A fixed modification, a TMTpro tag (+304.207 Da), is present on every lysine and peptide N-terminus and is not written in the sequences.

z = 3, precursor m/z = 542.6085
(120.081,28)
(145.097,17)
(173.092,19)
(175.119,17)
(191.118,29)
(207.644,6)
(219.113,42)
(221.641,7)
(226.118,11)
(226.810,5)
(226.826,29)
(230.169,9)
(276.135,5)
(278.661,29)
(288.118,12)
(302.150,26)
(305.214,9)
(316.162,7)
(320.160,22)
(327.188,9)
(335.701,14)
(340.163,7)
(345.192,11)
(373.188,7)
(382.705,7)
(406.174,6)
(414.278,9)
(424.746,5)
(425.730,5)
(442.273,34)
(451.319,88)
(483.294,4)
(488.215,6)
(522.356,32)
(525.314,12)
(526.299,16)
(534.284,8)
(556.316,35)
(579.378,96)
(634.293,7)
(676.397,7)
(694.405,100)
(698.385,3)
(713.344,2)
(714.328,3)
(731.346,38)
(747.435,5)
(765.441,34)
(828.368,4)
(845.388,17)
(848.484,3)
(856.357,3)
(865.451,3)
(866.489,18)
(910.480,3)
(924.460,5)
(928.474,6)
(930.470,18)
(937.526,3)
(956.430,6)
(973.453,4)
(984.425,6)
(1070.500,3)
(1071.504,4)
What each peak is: y1 +R at 175.119, y5 at 634.293, y6 +P at 731.346, y7 +N at 845.388, y8 +Q at 973.453, y9 +P at 1070.500, b1 +H at 442.273, b1++ at 221.641, b2 +N at 556.316, b2++ at 278.661, b3++ +P at 327.188, y7-NH3 at 828.368, y8-NH3 at 956.430, b4-NH3++ at 382.705, a1 at 414.278, NPQ internal at 340.163, whole tag at 305.214, y9 isotope at 1071.504
Candidates, best first:
#1 HNPQNPSWADR (99%)
Elemental formula: C64[13C]7H105N21[15N]2O21
Mass error: +0.4 ppm
Bonds covered: 7 of 10
Stretches of unproven order: S7-D10

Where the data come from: Peptides were produced with trypsin as the protease. Mass spectrometer: Orbitrap Fusion Lumos.